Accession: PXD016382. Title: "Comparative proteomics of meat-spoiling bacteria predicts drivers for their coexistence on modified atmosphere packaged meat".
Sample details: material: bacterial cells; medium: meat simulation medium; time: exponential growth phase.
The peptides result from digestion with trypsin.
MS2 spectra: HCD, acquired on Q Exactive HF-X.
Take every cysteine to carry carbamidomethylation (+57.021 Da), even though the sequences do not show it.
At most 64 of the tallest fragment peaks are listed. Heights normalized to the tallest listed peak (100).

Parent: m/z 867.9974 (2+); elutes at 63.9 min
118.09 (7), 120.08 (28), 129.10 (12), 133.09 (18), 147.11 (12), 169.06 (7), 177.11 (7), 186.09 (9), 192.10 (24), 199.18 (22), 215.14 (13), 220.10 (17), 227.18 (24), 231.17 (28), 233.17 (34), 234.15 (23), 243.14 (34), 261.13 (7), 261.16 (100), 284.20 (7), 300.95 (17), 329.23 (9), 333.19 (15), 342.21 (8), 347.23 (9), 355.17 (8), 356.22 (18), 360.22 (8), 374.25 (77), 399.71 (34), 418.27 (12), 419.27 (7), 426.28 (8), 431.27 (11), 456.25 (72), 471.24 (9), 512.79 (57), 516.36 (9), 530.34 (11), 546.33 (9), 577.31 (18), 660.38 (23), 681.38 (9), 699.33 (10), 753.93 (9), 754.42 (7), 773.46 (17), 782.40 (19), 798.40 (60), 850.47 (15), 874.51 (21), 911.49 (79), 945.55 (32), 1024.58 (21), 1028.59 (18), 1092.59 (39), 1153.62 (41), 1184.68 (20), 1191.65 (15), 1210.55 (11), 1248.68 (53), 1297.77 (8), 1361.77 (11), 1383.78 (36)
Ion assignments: imm. F at 120.08; y1-H2O+ at 129.10; y1+ at 147.11; a2+ at 233.17; y2+ at 234.15; b2+ at 261.16; internal-LLG at 284.20; y3+ at 347.23; b3+ at 374.25; y4+ at 418.27; internal-FLLG at 431.27; y5+ at 546.33; y6+ at 660.38; y13++ at 681.38; y7+ at 773.46; y8+ at 874.51; y9+ at 945.55; y10-CH4SO+ at 1028.59; y10+ at 1092.59; y12-CH4SO+ at 1184.68; y11+ at 1191.65; y12+ at 1248.68; y13-CH4SO+ at 1297.77; y13+ at 1361.77
Possible peptides:
#1 LFLLGVM(ox)ATLNQALSK (good)
Mass error: +3.0 ppm
Bonds covered: 14 of 15
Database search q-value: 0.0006
Organism: Carnobacterium divergens
Stretches of unproven order: L1-F2